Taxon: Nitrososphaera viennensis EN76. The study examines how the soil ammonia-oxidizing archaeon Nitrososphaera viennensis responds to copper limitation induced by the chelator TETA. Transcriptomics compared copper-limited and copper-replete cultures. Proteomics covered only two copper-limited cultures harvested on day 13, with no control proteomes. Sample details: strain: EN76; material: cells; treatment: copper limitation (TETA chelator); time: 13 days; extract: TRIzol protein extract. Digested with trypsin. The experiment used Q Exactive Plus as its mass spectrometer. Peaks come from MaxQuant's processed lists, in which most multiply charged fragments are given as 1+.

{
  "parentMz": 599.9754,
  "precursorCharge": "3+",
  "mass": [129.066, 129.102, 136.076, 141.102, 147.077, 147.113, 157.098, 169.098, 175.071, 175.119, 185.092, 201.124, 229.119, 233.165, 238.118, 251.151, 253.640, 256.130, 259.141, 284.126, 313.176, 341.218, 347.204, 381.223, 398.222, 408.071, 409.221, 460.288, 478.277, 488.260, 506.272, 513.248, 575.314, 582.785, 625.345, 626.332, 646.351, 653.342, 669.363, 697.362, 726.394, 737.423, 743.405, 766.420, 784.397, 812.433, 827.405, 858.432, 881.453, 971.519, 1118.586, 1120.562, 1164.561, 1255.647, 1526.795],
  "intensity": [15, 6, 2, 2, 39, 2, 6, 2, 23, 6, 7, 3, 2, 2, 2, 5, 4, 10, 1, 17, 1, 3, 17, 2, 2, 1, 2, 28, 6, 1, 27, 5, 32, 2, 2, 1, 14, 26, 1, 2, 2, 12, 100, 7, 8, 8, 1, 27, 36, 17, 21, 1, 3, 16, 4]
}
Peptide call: SSPSALHFIDPADIATR, probability 99%
Theoretical neutral mass: 1796.9057 Da; Precursor neutral mass: 1796.904 Da; Order not shown by the fragments: S4-L6, A15-T16
Peaks accounted for: 141.102 = int PA-CO, 147.077 = a2, 157.098 = int SP-CO, 169.098 = int PA, 175.071 = b2, 175.119 = y1, 185.092 = int SP, 201.124 = int ID-CO, 229.119 = int ID, 238.118 = int PSA-H2O, 251.151 = int LH, 256.130 = int PSA, 259.141 = y2-NH3, 284.126 = int DPA, 347.204 = y3, 398.222 = int LHF, 409.221 = int SALH, 460.288 = y4, 506.272 = int PSALH, 513.248 = int HFID, 575.314 = y5, 646.351 = y6, 653.342 = int PSALHF, 743.405 = y7, 812.433 = y15^2, 827.405 = b8, 858.432 = y8, 971.519 = y9, 1118.586 = y10, 1255.647 = y11, 1526.795 = y14